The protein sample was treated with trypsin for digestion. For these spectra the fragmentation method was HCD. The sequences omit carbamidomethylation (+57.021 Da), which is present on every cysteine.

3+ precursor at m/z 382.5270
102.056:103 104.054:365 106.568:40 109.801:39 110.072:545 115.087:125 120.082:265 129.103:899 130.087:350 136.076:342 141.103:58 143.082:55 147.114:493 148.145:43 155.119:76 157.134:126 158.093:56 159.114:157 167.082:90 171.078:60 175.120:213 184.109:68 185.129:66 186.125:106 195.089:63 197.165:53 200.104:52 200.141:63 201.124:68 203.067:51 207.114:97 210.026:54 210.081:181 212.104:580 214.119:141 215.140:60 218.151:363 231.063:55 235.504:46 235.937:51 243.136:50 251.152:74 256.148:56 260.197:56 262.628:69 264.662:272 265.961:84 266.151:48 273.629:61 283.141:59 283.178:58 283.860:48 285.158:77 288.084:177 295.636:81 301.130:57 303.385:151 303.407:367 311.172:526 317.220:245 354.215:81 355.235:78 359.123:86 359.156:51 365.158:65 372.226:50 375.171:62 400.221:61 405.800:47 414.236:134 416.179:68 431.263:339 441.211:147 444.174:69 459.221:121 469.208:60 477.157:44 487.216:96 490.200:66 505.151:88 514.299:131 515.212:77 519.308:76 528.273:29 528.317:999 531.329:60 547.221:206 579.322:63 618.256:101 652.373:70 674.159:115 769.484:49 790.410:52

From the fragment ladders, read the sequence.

The uncharged mass of the precursor at m/z 382.5270 (3+) is 1144.559 Da.

y series, C-terminal residue first, counted from water plus a proton (19.018):
y1 147.114: +128.096 = K
y2 218.151: +71.037 = A
y3 317.220: +99.069 = V
y4 431.263: +114.043 = N
y5 528.317: +97.054 = P
The last y ion falls 617.25 short of MH+, which corresponds to a gap, not read here

b ladder as read from the N-terminus, with a proton (1.007) as the base:
b? 375.171: +374.164 = a gap, not read here
b? 490.200: +115.029 = D
b? 547.221: +57.021 = G
b? 618.256: +71.035 = A

These singly charged ions give only part of the sequence: (374.164 Da)DGAPNVAK.

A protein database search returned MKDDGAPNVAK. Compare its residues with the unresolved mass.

374.164 Da is MKD, whose residues add up to 374.162.
Calculated mass 1144.555 Da; observed 1144.559 Da.

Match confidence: 99%
Peak annotations: 104.054 = M immonium; 129.103 = y1-18; 130.087 = y1-17; 147.114 = y1; 159.114 = y3^2; 200.141 = y2-18; 201.124 = y2-17; 218.151 = y2; 256.148 = y5-17^2; 264.662 = y5^2; 283.141 = internal-APN; 285.158 = internal-NVA; 288.084 = internal-DDG; 311.172 = internal-PNV; 317.220 = y3; 359.123 = internal-DDGA; 359.156 = internal-KDD; 375.171 = b3; 414.236 = y4-17; 416.179 = internal-KDDG; 431.263 = y4; 490.200 = b4; 528.317 = y5; 547.221 = b5; 618.256 = b6